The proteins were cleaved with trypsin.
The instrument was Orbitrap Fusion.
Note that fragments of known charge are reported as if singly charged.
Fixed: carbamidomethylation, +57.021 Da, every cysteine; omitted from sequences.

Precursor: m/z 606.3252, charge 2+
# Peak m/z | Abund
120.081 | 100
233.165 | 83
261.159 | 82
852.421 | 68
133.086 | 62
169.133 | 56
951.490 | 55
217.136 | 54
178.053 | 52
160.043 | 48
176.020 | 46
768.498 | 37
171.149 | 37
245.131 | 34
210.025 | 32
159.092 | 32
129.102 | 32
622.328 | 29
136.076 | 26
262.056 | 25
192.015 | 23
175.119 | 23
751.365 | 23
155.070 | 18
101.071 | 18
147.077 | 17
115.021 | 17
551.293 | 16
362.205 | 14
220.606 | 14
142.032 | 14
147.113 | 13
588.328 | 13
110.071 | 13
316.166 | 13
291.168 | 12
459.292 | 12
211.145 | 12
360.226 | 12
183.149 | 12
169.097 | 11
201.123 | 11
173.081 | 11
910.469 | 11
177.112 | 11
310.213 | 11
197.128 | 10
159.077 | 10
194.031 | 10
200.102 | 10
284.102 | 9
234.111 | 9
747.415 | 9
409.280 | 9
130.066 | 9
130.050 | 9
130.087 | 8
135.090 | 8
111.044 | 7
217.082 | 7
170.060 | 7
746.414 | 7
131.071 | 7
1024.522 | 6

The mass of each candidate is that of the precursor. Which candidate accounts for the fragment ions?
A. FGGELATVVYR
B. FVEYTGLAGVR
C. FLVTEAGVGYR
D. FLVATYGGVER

The answer is FLVTEAGVGYR, option C.

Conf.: 0.99
Fragment matches:
m/z 120.081: imm. F
m/z 233.165: a2
m/z 261.159: b2
m/z 852.421: y8
m/z 951.490: y9
m/z 622.328: y6
m/z 136.076: imm. Y
m/z 175.119: y1
m/z 751.365: y7
m/z 551.293: y5
m/z 360.226: b3